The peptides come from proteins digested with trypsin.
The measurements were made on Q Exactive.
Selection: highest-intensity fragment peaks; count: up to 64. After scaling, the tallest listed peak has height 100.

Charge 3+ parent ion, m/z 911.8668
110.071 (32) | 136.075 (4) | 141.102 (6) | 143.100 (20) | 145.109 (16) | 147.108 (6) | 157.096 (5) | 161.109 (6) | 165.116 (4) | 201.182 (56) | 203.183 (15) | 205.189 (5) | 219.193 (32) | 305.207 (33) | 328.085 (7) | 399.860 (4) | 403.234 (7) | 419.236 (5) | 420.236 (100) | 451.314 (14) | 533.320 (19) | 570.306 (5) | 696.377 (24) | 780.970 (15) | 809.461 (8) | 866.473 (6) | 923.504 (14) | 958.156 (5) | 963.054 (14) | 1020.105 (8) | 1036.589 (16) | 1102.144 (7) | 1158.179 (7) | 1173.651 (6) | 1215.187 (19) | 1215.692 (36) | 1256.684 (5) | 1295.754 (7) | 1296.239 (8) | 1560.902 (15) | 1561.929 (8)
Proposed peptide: [iTRAQ8plex]-DIYLGGLHPYGLRPIIAEK[iTRAQ8plex] (prob. 0.90)
Formula: C114[13C]14H205N31[15N]2O32
Precursor mass error: -1.9 ppm
Backbone bonds with an ion: 9 of 18
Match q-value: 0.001
Precursor neutral mass: 2732.579 Da
Residues whose order the peaks leave open: P9-E18
Peaks accounted for: [(110.071, "immonium H"), (136.075, "immonium Y"), (420.236, "b1"), (451.314, "y1"), (533.320, "b2"), (696.377, "b3"), (780.970, "y11++"), (809.461, "b4"), (866.473, "b5"), (923.504, "b6"), (963.054, "y15++"), (1036.589, "b7"), (1173.651, "b8")]